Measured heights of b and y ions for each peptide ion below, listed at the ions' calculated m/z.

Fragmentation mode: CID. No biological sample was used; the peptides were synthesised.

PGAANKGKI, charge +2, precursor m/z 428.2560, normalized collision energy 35
<pre>
1. (362.7086 999) = b8++
2. (724.4100 250) = b8
3. (411.1987 120) = b5
4. (758.4519 120) = y8
5. (701.4304 80) = y7
6. (226.1186 70) = b3
7. (351.2189 70) = y7++
8. (132.1019 60) = y1
9. (155.0815 60) = b2
10. (379.7296 60) = y8++
11. (539.2936 60) = b6
12. (630.3933 60) = y6
13. (559.3562 50) = y5
14. (297.1557 40) = b4
15. (317.2183 40) = y3
16. (596.3151 30) = b7
17. (260.1969 20) = y2
18. (445.3133 20) = y4
</pre>

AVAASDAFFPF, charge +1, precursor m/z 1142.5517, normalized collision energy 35
<pre>
1. (880.4199 999) = b9
2. (733.3515 160) = b8
3. (977.4727 70) = b10
4. (586.2831 20) = b7
5. (830.3719 10) = y7
6. (972.4462 10) = y9
</pre>

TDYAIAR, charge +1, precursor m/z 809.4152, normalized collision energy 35
<pre>
1. (593.3406 999) = y5
2. (451.1823 40) = b4
3. (380.1452 20) = b3
4. (564.2664 20) = b5
</pre>

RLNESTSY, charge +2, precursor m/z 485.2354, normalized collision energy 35
<pre>
1. (788.3897 999) = b7
2. (701.3577 549) = b6
3. (182.0812 400) = y1
4. (269.1132 370) = y2
5. (457.1929 160) = y4
6. (513.2780 130) = b4
7. (600.3100 110) = b5
8. (370.1609 70) = y3
9. (270.1924 60) = b2
10. (394.6985 50) = b7++
11. (384.2354 30) = b3
12. (586.2355 30) = y5
13. (700.2784 20) = y6
</pre>

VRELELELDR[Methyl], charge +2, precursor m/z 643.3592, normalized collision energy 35
<pre>
1. (1097.5837 999) = b9
2. (869.4727 290) = b7
3. (627.3461 240) = b5
4. (659.3723 230) = y5
5. (1030.5415 220) = y8
6. (417.2456 150) = y3
7. (901.4989 130) = y7
8. (189.1346 120) = y1
9. (788.4149 100) = y6
10. (982.5568 80) = b8
11. (546.2882 70) = y4
12. (740.4301 60) = b6
13. (593.8250 50) = y9++
14. (256.1768 40) = b2
15. (385.2194 40) = b3
16. (498.3035 30) = b4
17. (304.1616 10) = y2
18. (549.2955 10) = b9++
</pre>

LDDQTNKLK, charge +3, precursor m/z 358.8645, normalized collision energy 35
<pre>
1. (481.2511 999) = y8++
2. (423.7376 290) = y7++
3. (472.2038 100) = b4
4. (229.1183 70) = b2
5. (344.1452 40) = b3
6. (366.2242 30) = y6++
7. (147.1128 20) = y1
8. (464.7404 10) = b8++
</pre>

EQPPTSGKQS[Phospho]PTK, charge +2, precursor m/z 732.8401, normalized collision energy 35
<pre>
1. (604.2896 999) = y11++
2. (555.7632 170) = y10++
3. (659.7874 40) = b12++
4. (1207.5719 40) = y11
5. (345.2133 20) = y3
6. (668.3188 20) = y12++
7. (697.3151 20) = b7
8. (825.3866 20) = y7
9. (1110.5190 20) = y10
10. (640.2702 10) = y5
11. (912.4186 10) = y8
</pre>

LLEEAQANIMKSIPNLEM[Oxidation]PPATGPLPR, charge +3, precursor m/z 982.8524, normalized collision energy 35
<pre>
1. (753.3927 999) = y14++
2. (1441.7720 460) = b13
3. (905.5203 410) = y9
4. (1505.7781 240) = y14
5. (1021.5185 130) = b18++
6. (1052.5558 110) = y10
7. (1181.5983 90) = y11
8. (453.2638 80) = y9++
9. (640.3777 80) = y6
10. (1096.5819 70) = y20++
11. (1154.0898 70) = b21++
12. (755.3934 60) = b7
13. (883.4795 60) = b16++
14. (1204.6136 60) = b22++
15. (539.3300 50) = y5
16. (664.8476 50) = b12++
17. (721.3896 50) = b13++
18. (809.9347 50) = y15++
19. (1113.5609 50) = b10
20. (1338.1927 50) = b25++
21. (808.4676 40) = y8
22. (853.4507 40) = y16++
23. (917.4982 40) = y17++
24. (1132.1005 40) = y21++
25. (1196.1298 40) = y22++
26. (1328.6879 40) = b12
27. (526.7815 30) = y10++
28. (948.0008 30) = b17++
29. (1039.5604 30) = y19++
30. (1231.6483 30) = y23++
31. (1294.6824 30) = y12
32. (482.3085 20) = y4
33. (556.2977 20) = b5
34. (647.8448 20) = y12++
35. (684.3563 20) = b6
36. (711.4148 20) = y7
37. (826.9374 20) = b15++
38. (869.4363 20) = b8
39. (1233.1244 20) = b23++
40. (1241.6559 20) = b11
41. (1296.1697 20) = y24++
42. (1386.7191 20) = b26++
43. (1408.7253 20) = y13
</pre>

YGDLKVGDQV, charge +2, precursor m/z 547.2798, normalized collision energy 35
<pre>
1. (645.3566 999) = y6
2. (488.7404 909) = b9++
3. (336.1190 869) = b3
4. (517.2617 709) = y5
5. (848.4149 639) = b8
6. (449.2031 629) = b4
7. (873.4677 599) = y8
8. (758.4407 529) = y7
9. (676.3665 490) = b6
10. (577.2980 410) = b5
11. (221.0921 300) = b2
12. (930.4891 270) = y9
13. (976.4734 260) = b9
14. (733.3879 220) = b7
15. (418.1932 170) = y4
16. (424.7111 160) = b8++
17. (246.1448 150) = y2
18. (465.7482 120) = y9++
19. (361.1718 90) = y3
20. (437.2375 30) = y8++
21. (289.1526 10) = b5++
22. (338.6869 10) = b6++
23. (367.1976 10) = b7++
24. (379.7240 10) = y7++
</pre>